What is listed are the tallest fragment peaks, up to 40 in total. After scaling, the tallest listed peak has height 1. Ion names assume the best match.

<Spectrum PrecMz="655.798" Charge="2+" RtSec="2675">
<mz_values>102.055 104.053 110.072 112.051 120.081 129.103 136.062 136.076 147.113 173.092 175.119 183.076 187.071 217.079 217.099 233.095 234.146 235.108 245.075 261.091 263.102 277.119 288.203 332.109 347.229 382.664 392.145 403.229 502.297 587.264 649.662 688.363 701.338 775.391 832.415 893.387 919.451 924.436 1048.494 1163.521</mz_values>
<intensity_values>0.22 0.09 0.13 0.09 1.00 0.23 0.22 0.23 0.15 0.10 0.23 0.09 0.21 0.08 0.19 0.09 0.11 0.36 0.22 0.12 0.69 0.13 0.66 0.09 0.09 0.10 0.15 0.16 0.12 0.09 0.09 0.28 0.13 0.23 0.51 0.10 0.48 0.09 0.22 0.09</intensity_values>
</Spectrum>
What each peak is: 175.119 y1 +R, 288.203 y2 +L, 403.229 y3 +D, 502.297 y4 +V, 688.363 y6 +GE, 775.391 y7 +S, 832.415 y8 +G, 919.451 y9 +S, 1048.494 y10 +E, 1163.521 y11 +D, 263.102 b2 +FD, 392.145 b3 +E, 235.108 a2, 187.071 int. GE, 245.075 int. DE, 332.109 int. DES, 102.055 imm E, 120.081 imm F
Top hit: FDESGSGEVDLR
Confidence in the match: very strong, 99%
Close rivals: none close
Mods: none
Molecular formula: C54H83N15O23
Calculated mass: 1309.5786 Da
Bonds covered: 10 of 11
Neutral mass: 1309.581 Da
Order not fixed by the main ion series: G7-E8

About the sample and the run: The origin of the sample is Homo sapiens. Fragmentation was done with HCD.